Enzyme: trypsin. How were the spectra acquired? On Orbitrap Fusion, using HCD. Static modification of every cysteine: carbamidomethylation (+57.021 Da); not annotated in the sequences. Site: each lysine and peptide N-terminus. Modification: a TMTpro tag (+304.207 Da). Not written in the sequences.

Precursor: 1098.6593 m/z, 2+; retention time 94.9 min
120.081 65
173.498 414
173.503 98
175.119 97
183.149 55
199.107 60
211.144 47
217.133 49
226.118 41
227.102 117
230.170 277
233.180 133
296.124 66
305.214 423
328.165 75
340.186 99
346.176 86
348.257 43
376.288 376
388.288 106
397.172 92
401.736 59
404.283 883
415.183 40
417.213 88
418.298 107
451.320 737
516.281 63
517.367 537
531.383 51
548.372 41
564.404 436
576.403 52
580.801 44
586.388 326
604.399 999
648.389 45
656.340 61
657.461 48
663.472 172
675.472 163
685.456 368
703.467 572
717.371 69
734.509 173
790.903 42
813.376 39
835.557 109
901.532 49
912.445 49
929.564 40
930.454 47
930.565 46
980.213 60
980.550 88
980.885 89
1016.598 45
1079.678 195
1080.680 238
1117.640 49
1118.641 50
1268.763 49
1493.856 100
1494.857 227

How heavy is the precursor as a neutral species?
The m/z less the proton mass (1.00728), all multiplied by 2, is 2195.304 Da.

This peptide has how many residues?
15 residues.

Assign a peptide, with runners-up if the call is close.
1) VLSVPESTPFTAVLK 0.99

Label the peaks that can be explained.
120.081: imm. F | 199.107: internal-TP | 227.102: internal-PE | 305.214: intact tag | 328.165: internal-TPF-18 | 346.176: internal-TPF | 376.288: a1 | 404.283: b1 | 415.183: internal-PEST | 417.213: internal-PFTA | 451.320: y1 | 516.281: internal-PFTAV | 517.367: b2 | 564.404: y2 | 576.403: a3 | 586.388: b3-18 | 604.399: b3 | 663.472: y3 | 675.472: a4 | 685.456: b4-18 | 703.467: b4 | 734.509: y4 | 835.557: y5 | 929.564: b6 | 930.565: b6+i | 1016.598: b7 | 1079.678: y7 | 1080.680: y7+i | 1117.640: b8 | 1118.641: b8+i | 1493.856: y11

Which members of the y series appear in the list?
y1, y2, y3, y4, y5, y7 and y11.